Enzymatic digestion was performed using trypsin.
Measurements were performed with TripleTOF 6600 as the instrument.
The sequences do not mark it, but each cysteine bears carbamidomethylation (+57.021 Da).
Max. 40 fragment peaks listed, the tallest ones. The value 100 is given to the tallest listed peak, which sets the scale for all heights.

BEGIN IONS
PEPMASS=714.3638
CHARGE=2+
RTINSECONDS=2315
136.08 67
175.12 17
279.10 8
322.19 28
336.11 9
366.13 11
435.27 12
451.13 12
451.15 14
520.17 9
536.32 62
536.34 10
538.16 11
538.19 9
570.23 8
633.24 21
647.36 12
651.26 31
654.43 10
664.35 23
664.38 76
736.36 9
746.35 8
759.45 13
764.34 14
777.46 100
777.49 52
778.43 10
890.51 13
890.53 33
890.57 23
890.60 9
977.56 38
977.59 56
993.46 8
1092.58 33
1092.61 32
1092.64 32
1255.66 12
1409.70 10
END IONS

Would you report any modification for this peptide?
Nope.

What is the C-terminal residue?
It is arginine (R).

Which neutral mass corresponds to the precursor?
With 1.00728 as the proton mass, (m/z − 1.00728) × 2 = 1426.713 Da.

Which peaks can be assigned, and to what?
175.12	y1 +R
322.19	y2 +F
435.27	y3 +L
536.32	y4 +T
664.38	y5 +Q
777.46	y6 +L
890.53	y7 +L
977.59	y8 +S
1092.61	y9 +D
1255.66	y10 +Y
336.11	b3 +GDY
451.15	b4 +D
538.19	b5 +S
651.26	b6 +L
764.34	b7 +L
993.46	b9 +QT
647.36	y5-NH3
759.45	y6-H2O
520.17	b5-H2O
633.24	b6-H2O
746.35	b7-H2O
279.10	internal DY
366.13	internal YDS
136.08	immonium Y

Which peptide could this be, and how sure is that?
GDYDSLLQTLFR 99%

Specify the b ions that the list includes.
b3, b4, b5, b6, b7 and b9.

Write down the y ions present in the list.
y1, y2, y3, y4, y5, y6, y7, y8, y9 and y10.

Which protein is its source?
Annexin (T265_09134, A0A074ZHV1), residues 73 to 84 (other genes whose proteins hold it: 1).

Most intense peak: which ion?
The ion observed at m/z 777.46 is y6. It represents the last 6 residues (LQTLFR), charge 1+.